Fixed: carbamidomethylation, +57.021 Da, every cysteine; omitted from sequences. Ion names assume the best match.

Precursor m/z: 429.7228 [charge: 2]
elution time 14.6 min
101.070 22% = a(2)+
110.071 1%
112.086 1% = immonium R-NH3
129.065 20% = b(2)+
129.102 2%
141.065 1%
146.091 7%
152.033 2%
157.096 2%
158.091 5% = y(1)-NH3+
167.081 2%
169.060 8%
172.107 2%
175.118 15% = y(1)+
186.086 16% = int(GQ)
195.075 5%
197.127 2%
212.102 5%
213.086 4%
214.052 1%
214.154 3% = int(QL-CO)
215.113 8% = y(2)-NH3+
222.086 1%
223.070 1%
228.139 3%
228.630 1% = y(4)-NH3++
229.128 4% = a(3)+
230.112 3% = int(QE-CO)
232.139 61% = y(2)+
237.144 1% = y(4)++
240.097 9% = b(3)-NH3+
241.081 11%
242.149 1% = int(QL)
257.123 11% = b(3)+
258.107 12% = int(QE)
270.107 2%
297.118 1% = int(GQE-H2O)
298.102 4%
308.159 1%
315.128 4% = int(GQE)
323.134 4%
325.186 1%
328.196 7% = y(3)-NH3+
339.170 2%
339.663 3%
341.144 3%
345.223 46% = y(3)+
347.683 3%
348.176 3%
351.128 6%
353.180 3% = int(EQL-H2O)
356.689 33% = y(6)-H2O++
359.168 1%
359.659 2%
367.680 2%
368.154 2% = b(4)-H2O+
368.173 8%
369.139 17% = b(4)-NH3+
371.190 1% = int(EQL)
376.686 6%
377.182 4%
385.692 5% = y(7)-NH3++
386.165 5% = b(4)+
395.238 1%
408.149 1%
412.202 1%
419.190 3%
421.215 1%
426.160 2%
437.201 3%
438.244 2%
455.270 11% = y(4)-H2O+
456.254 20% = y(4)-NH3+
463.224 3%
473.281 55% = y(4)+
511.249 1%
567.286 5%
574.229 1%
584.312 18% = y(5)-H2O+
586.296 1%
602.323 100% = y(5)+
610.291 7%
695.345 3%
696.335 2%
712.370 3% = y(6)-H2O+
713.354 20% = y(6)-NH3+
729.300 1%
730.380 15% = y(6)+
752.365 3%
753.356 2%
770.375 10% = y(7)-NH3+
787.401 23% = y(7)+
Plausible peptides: {"AGQEQLGR": 0.99}
Formula: C34H59N13O13 | Matched intensity: 79% | Bonds covered: 7 of 7 | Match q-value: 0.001

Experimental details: Enzyme used for proteolysis: trypsin. Setup: Orbitrap Fusion Lumos, HCD.